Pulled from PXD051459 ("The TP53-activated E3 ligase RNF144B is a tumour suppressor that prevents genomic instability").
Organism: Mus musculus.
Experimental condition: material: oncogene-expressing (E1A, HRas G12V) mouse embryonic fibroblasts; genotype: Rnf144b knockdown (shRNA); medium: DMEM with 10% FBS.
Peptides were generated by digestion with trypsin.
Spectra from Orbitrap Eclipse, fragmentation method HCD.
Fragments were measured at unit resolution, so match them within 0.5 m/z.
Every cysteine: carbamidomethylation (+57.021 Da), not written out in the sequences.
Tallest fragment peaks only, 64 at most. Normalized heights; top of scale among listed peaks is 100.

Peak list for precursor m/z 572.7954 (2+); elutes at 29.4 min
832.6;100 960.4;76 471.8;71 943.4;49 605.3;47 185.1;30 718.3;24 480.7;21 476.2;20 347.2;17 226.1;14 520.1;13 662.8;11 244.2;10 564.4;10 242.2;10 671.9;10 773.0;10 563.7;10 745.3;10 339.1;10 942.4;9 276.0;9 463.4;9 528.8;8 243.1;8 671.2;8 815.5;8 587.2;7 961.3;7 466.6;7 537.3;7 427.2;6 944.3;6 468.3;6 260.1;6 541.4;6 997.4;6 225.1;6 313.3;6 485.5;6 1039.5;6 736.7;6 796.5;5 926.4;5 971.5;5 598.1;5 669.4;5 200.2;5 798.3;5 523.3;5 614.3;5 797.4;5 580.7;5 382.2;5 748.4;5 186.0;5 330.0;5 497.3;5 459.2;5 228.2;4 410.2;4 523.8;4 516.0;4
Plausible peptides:
* ALQNLEEAEK (prob. 99%)
PTMs: none
Calculated monoisotopic mass: 1143.5772 Da
Error: -0.8 ppm
Cleavages seen: 8 of 9
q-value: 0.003
Peptide ends: one end was not made by the enzyme
Order not fixed by the main ion series: E9-K10
Fragment assignments: 185.1: b2 | 276.0: y2 | 347.2: y3 | 410.2: b4-17 | 427.2: b4 | 459.2: y4-17 | 471.8: y8-18^2 | 476.2: y4 | 480.7: y8^2 | 523.3: b5-17 | 537.3: y9^2 | 563.7: precursor-18^2 | 587.2: y5-18 | 605.3: y5 | 669.4: b6 | 718.3: y6 | 798.3: b7 | 832.6: y7 | 942.4: y8-18 | 943.4: y8-17 | 944.3: y8-17 iso1 | 960.4: y8 | 961.3: y8 iso1